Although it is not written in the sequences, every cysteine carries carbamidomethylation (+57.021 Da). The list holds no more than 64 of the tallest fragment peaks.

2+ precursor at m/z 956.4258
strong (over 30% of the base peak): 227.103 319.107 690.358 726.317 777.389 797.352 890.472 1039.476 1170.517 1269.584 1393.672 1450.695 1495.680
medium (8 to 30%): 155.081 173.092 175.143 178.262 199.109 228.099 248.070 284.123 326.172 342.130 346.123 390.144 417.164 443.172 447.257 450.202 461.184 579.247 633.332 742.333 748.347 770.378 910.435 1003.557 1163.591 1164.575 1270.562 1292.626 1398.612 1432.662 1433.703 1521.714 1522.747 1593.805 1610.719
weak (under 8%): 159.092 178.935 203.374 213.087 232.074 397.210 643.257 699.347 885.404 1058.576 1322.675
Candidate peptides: {"ATEDPEVMELAFEGMDK": "99%"}
Chemical formula: C81H126N18O31S2 | Calculated mass: 1910.8278 Da | Precursor error: +4.8 ppm | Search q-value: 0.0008 | Taxon: Mus musculus | Observed mass: 1910.837 Da
Peaks accounted for:
mz,ion
155.081,b2-H2O
173.092,b2
284.123,b3-H2O
326.172,internal-PEV
342.130,internal-EDP
346.123,internal-TED
417.164,b4
450.202,y4
579.247,y5
643.257,b6
726.317,y6
742.333,b7
748.347,y13++
797.352,y7
910.435,y8
1039.476,y9
1170.517,y10
1269.584,y11
1398.612,y12
1495.680,y13
1610.719,y14

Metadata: The sample comes from Mus musculus. The sample: strain: EGFP-SSC cell line; material: spermatogonial stem cell lysate; time: 48 h differentiation co-culture; extract: biotin-streptavidin peptide pull-down, on-bead digest. Cleaved with trypsin. Mass spectrometer used: Orbitrap Fusion Lumos. Fragment m/z values are singly charged equivalents where a charge could be assigned, and as recorded otherwise.